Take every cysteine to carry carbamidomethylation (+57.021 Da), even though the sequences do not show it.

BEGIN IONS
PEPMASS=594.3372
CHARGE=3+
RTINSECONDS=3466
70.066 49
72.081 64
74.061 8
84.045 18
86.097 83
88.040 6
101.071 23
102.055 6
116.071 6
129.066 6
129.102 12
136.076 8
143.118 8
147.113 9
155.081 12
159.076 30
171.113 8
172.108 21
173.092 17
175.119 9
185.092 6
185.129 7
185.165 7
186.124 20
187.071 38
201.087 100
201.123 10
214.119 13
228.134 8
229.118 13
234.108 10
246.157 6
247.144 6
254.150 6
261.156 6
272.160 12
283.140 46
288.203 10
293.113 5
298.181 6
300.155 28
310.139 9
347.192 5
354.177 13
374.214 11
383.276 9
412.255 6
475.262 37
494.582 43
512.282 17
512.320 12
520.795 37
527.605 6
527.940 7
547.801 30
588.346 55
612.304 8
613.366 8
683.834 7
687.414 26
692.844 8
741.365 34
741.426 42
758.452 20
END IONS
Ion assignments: imm L/I (86.10), imm V (72.08), y5+ (588.35), imm P (70.07), internal QPG (283.14), b6+ (741.43), y10++ (520.80), y4+ (475.26), b10++ (547.80), y6+ (687.41), imm Q (101.07), y7+ (758.45), imm E-H2O (84.05), b9++ (512.28), internal PGQA (354.18), internal PG (155.08), b4+ (512.32), y3+ (374.21), y1+ (175.12), b3+ (383.28), imm T (74.06), internal AV-CO (143.12), b5+ (613.37), internal AV (171.11), y2+ (246.16), b5-H2O++ (298.18), internal QAVL (412.26), imm E (102.06)
Leading candidate: RLIETQPGQAVLTQAR - 99%
Mods: none
Precursor mass error: -3.2 ppm
Share of listed intensity explained: 55%
Bond coverage: 11 of 15
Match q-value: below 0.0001
Source protein: Coatomer subunit alpha (CNAG_03554, J9VR74)
Location: 1129-1144
Species: Cryptococcus neoformans
Order not fixed by the main ion series: R1-I3, P7-Q9

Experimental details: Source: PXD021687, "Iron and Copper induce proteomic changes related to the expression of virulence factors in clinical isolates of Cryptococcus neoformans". Material from Cryptococcus neoformans VNI was analysed. The peptides come from proteins digested with trypsin. The experiment used Q Exactive HF as its mass spectrometer.